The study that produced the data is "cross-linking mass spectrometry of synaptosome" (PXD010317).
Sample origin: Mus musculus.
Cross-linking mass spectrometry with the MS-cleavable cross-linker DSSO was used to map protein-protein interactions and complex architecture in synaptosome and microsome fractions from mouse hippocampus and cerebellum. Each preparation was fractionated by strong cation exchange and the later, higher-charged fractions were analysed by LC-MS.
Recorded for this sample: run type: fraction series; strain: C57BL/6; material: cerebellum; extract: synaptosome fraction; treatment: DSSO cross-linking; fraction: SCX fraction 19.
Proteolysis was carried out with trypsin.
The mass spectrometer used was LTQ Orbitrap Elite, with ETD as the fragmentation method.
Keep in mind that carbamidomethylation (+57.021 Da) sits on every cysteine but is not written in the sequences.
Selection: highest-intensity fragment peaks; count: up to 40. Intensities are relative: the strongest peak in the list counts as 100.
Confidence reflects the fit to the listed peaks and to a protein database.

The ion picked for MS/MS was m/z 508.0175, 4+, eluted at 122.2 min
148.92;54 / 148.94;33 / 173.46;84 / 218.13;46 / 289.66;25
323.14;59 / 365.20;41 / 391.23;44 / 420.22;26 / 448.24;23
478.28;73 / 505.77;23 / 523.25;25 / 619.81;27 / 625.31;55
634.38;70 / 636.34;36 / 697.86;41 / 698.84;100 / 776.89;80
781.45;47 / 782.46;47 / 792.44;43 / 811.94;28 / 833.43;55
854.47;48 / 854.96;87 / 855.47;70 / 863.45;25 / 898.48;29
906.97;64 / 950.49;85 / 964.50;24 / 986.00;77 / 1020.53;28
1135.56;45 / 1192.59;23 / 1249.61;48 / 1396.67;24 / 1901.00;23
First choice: SMSTVIRMPDGGFRLFSK
Estimated probability: 0.99
Modifications: none
Theoretical neutral mass: 2028.0285 Da
Taxon: Mus musculus
Peak labels: 698.84 is c13++; 950.49 is c17++; 776.89 is c14++; 478.28 is z4; 634.38 is z5; 906.97 is c16++; 323.14 is c3; 833.43 is c15++; 625.31 is c12++; 1249.61 is c12; 854.47 is z15++; 781.45 is z6; 782.46 is z6+H; 218.13 is z2; 1135.56 is c10; 391.23 is z6++; 792.44 is c7; 697.86 is z12++; 365.20 is z3; 636.34 is c6; 1020.53 is c9; 619.81 is z11++; 523.25 is c5; 1396.67 is c13; 1192.59 is c11; 448.24 is z8++; 505.77 is z9++